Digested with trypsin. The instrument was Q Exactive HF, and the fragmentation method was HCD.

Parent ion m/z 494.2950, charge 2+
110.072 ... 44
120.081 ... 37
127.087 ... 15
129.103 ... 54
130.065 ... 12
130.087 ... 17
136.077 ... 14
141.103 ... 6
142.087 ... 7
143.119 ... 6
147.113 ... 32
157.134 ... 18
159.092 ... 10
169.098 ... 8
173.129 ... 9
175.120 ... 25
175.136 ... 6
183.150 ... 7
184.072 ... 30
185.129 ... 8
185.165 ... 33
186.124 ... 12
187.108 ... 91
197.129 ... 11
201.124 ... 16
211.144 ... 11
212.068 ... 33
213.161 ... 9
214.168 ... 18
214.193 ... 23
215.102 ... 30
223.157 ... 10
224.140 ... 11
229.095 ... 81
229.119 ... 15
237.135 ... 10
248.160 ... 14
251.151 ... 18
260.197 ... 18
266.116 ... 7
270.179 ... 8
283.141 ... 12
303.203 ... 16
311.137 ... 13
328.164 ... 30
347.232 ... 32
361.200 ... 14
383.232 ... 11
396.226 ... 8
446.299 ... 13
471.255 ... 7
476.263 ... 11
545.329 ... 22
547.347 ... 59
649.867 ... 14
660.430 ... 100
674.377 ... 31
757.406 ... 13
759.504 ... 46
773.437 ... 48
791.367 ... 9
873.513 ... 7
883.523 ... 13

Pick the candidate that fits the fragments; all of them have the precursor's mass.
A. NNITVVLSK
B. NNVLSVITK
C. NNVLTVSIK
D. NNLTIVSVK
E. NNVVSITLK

C

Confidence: 0.99
Peak annotations:
y(1)-H2O	129.10
y(1)-NH3	130.09
y(1)	147.11
b(2)-NH3	212.07
b(2)	229.10
y(2)	260.20
b(3)-NH3	311.14
b(3)	328.16
y(3)	347.23
y(4)	446.30
y(5)	547.35
y(6)	660.43
y(7)	759.50